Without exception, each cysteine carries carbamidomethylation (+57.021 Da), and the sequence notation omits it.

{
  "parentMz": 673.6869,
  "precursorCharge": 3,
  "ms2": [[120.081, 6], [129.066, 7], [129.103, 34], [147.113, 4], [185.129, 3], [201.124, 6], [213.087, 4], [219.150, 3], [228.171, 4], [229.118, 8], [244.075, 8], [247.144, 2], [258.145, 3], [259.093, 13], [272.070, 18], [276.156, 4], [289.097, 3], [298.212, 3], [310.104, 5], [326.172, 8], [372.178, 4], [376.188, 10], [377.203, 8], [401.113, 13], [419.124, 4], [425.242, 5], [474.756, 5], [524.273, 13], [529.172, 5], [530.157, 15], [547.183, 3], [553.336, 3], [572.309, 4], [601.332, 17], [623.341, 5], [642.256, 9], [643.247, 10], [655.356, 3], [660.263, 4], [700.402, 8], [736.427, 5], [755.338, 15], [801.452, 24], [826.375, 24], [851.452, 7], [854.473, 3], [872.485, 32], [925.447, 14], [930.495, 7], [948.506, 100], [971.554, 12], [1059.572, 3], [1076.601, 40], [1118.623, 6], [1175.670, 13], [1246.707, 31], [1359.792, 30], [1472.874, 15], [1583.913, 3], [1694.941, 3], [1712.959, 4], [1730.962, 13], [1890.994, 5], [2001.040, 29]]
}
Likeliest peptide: QCEEIIAVKPDIVFTEK, probability 0.99
Chemical formula: C90H147N21O29S
Monoisotopic mass: 2018.0394 Da
Share of listed intensity explained: 77%
Species: Trichoplusia ni
Observed mass: 2018.039 Da
Order not fixed by the main ion series: none
Annotation: 147.113 is y1, 276.156 is y2, 377.203 is y3, 524.273 is y4, 623.341 is y5, 736.427 is y6, 851.452 is y7, 948.506 is y8, 474.756 is y8^2, 1076.601 is y9, 1175.670 is y10, 1246.707 is y11, 1359.792 is y12, 1472.874 is y13, 1730.962 is y15, 1890.994 is y16, 289.097 is b2, 547.183 is b4, 660.263 is b5, 129.103 is y1-H2O, 258.145 is y2-H2O, 930.495 is y8-H2O, 1059.572 is y9-NH3, 1583.913 is y14-H2O, 1712.959 is y15-H2O, 272.070 is b2-NH3, 401.113 is b3-NH3, 529.172 is b4-H2O, 530.157 is b4-NH3, 642.256 is b5-H2O, 643.247 is b5-NH3, 755.338 is b6-H2O, 826.375 is b7-H2O, 925.447 is b8-H2O, 185.129 is int(IA), 201.124 is int(DI-CO), 213.087 is int(PD), 219.150 is int(VF-CO), 228.171 is int(VK), 229.118 is int(DI), 247.144 is int(VF), 259.093 is int(EE), 298.212 is int(IIA), 326.172 is int(PDI), 372.178 is int(EEI), 419.124 is int(CEE), 425.242 is int(PDIV), 572.309 is int(PDIVF), 120.081 is F immonium

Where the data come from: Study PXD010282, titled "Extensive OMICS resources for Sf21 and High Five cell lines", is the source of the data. Species in the dataset: Spodoptera frugiperda and Trichoplusia ni. Conditions of this sample: strain: High Five; material: cells; extract: tryptic peptides, high pH reversed-phase prefractionated; method: MaxQuant Andromeda peak list, HCD FTMS. Peptides were generated by digestion with trypsin. Where isotope peaks gave a fragment's charge, it was converted to its singly charged m/z.